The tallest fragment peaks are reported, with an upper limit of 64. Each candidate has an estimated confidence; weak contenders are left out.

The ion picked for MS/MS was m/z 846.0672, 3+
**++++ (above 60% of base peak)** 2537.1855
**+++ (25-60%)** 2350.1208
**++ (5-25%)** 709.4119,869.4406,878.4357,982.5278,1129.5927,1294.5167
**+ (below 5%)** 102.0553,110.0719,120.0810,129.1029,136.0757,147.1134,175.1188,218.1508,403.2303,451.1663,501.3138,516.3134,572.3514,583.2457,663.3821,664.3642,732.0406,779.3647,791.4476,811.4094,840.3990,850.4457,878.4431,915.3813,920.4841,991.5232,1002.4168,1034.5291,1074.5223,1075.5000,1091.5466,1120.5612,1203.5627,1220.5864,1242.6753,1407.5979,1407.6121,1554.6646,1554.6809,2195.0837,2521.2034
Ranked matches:
1. ADARQEEDSYEIFIC(cam)HANVIR, probability 0.99
Modifications: carbamidomethylation on C15; Molecular formula: C108H166N32O37S; Mass error: -0.6 ppm; Bonds covered: 12 of 20; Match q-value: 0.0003; Protein: Serine/threonine-protein phosphatase PGAM5, mitochondrial (PGAM5, Q96HS1); Residues: 215-235; Taxon: Homo sapiens; Stretches of unproven order: A1-D2, A3-D8, N18-I20
Fragment ions:
ion	m/z
imm. E	102.0553
imm. H	110.0719
imm. F	120.0810
imm. Y	136.0757
y(1)	175.1188
y(4)	501.3138
y(5)	572.3514
b(10)²⁺	583.2457
y(6)	709.4119
y(13)²⁺	811.4094
prec-NH3³⁺	840.3990
y(7)	869.4406
b(8)	915.3813
y(8)	982.5278
b(9)	1002.4168
y(9)	1129.5927
y(10)	1242.6753
b(11)	1294.5167
b(12)	1407.5979
b(13)	1554.6646
y(19)	2350.1208

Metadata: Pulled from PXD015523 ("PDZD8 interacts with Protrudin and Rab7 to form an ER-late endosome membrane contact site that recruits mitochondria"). This one is from Homo sapiens. Conditions of this sample: strain: HCT116; material: cells; treatment: DSP crosslinking; extract: immunoprecipitation, on-bead tryptic digest. Proteins were digested with trypsin. Acquired on Q Exactive Plus. The software merged each recognised isotope cluster into one peak at charge 1.